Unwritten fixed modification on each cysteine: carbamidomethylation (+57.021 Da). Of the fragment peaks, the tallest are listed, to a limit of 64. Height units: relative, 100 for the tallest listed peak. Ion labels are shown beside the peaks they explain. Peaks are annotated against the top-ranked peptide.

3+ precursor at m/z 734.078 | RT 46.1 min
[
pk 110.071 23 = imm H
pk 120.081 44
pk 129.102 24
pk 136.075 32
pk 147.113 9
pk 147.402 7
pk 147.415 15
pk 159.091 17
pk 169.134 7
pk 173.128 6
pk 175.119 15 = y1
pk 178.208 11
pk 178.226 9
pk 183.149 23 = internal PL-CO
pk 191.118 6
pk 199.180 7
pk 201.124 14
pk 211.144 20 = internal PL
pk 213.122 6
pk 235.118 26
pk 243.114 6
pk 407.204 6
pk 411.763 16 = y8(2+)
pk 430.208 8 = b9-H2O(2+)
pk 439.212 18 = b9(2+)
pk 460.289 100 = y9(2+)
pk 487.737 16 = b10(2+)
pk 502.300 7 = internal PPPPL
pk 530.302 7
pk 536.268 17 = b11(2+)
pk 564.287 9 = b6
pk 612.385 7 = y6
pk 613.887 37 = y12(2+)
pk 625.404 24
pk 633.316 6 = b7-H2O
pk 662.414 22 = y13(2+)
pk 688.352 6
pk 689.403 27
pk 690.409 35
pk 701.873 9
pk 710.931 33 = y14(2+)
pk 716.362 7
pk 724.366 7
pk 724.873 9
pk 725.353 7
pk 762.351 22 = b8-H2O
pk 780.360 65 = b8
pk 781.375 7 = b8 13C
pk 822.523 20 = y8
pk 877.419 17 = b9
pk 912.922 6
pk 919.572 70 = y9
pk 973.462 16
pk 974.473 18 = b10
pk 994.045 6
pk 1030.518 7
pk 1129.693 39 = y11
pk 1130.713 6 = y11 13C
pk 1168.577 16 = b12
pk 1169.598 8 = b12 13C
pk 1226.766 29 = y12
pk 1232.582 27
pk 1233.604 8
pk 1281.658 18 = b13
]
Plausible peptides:
#1 HGLQGASEPPPPLPPLAGVLPR (90%)
Modifications: none
Molecular formula: C101H162N28O27
Calculated monoisotopic mass: 2199.2164 Da
Matched intensity: 61%
Backbone bonds with an ion: 10 of 21
Termini: one end was not made by the enzyme
Residues the ladder does not order: H1-A6, S7-E8, P15-L16, A17-P21

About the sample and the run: Sample details: run type: standard; material: synthetic tryptic peptide pool. Run on Orbitrap Fusion ETD, fragmented with HCD. Material: synthetic peptides.